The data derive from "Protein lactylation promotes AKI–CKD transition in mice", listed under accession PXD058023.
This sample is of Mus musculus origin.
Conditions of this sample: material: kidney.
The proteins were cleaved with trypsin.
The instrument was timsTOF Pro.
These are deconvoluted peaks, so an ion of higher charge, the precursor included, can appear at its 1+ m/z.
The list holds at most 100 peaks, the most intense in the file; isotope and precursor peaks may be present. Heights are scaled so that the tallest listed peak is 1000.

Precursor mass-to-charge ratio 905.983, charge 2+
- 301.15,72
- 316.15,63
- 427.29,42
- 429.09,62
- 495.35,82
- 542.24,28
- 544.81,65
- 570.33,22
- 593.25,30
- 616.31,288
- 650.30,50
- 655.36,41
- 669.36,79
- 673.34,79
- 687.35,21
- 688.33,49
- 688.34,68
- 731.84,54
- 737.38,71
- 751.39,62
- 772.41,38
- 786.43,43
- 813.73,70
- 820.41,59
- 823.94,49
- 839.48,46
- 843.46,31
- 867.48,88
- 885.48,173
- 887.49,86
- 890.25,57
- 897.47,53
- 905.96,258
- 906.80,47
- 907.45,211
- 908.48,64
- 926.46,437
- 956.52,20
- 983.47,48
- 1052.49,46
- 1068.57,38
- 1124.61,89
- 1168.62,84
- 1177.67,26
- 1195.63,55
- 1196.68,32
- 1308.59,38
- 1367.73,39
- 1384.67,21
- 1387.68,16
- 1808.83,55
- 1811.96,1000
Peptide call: VIK(+86.04)TDELPAAAPADSAR
ID confidence: 40%
Precursor neutral mass: 1809.951 Da
Assigned peaks: 616.31 (y6); 687.35 (y7 +A); 926.46 (y10 +PAA); 1168.62 (y12 +EL); 1384.67 (y14 +TD); 427.29 (b3 +VIK(+86.04)); 772.41 (b6 +TDE); 885.48 (b7 +L); 1124.61 (b10 +PAA); 867.48 (b7-H2O); 1177.67 (b11-H2O); 897.47 (parent-NH3²⁺)